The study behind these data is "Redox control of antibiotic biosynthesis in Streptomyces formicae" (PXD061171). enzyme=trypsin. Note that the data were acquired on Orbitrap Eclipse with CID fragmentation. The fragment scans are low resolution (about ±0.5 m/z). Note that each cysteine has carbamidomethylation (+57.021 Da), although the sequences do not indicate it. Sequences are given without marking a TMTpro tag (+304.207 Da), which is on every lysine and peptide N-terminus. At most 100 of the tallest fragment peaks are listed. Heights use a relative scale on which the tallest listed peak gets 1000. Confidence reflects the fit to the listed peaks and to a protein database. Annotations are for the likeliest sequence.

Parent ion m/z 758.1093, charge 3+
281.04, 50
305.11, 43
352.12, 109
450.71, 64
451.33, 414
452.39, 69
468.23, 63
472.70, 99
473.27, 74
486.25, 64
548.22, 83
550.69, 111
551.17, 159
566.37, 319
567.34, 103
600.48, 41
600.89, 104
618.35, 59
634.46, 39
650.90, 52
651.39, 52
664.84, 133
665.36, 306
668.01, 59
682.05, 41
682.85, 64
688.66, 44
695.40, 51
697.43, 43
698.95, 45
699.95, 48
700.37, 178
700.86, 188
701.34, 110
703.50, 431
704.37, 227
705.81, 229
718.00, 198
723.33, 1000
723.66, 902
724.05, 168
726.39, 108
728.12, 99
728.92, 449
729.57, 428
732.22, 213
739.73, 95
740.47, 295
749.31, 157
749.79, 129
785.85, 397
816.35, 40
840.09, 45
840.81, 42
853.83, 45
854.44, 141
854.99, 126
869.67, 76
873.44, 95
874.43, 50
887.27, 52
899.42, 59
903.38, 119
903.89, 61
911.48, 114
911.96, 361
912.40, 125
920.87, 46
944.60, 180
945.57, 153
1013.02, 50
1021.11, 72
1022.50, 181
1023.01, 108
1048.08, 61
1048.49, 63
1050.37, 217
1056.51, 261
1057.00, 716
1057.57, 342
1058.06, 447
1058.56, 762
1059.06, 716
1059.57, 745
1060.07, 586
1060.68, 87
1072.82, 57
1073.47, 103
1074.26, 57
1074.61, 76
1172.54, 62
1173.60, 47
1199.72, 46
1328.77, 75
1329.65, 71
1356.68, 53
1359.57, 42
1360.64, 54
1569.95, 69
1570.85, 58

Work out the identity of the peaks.
451.33 [y1] | 566.37 [y2] | 703.50 [y3] | 352.12 [y3++] | 873.44 [y5] | 944.60 [y6] | 472.70 [y6++] | 1073.47 [y7] | 1172.54 [y8] | 651.39 [y9++] | 903.38 [y11++] | 468.23 [b1] | 551.17 [b4++] | 1199.72 [b5] | 600.48 [b5++] | 1328.77 [b6] | 665.36 [b6++] | 700.86 [b7++] | 728.92 [b8++] | 1569.95 [b9] | 785.85 [b9++] | 854.44 [b10++] | 911.96 [b11++] | 548.22 [y2-H2O] | 452.39 [y1 iso1] | 567.34 [y2 iso1] | 704.37 [y3 iso1] | 874.43 [y5 iso1] | 1173.60 [y8 iso1] | 1329.65 [b6 iso1] | 1570.85 [b9 iso1]

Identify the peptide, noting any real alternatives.
#1 YKAEVEAGLHDK (high, 99%)

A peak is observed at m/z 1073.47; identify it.
The signal at m/z 1073.47 corresponds to y7, namely the last 7 residues (EAGLHDK), charge 1+.